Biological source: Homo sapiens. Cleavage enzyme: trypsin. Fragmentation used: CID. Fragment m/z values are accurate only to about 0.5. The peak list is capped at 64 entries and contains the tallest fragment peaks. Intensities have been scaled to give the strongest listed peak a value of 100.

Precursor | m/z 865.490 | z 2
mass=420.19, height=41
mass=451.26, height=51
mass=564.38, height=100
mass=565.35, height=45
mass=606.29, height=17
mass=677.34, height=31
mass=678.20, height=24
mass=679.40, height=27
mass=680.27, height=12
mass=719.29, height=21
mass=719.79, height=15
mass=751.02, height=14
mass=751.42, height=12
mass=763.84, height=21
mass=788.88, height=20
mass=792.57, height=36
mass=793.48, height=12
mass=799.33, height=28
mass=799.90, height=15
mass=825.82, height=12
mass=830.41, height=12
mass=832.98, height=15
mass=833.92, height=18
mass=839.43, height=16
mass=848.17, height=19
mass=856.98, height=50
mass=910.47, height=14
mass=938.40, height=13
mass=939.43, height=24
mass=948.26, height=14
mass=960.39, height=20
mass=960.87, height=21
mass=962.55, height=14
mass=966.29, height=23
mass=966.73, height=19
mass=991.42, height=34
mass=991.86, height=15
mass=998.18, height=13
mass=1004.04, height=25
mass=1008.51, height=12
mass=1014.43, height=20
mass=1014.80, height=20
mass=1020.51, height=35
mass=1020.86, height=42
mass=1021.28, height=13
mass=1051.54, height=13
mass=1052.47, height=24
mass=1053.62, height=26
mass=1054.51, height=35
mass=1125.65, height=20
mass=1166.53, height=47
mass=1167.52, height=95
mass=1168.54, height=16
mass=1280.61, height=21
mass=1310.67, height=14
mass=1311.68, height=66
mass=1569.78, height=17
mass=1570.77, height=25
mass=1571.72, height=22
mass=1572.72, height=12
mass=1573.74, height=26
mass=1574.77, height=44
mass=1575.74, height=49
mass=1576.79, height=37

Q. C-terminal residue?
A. Lysine, K.

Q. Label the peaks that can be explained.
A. {"b1": 420.19, "y1": 451.26, "y2": 564.38, "y2 iso1": 565.35, "b2": 606.29, "b3": 677.34, "y3": 679.40, "y3 iso1": 680.27, "y4": 792.57, "y4 iso1": 793.48, "a6": 910.47, "b6": 938.40, "y5": 939.43, "b7": 1051.54, "y7": 1053.62, "b8": 1166.53, "y9": 1310.67}

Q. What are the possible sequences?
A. [TMTpro]-DWAGGFLDLK[TMTpro]
Match confidence: high

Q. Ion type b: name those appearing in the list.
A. b1, b2, b3, b6, b7 and b8.

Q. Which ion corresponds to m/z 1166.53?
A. m/z 1166.53 is labelled b8, which refers to the first 8 residues (DWAGGFLD), charge 1+.

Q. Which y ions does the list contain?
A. y1, y2, y3, y4, y5, y7 and y9.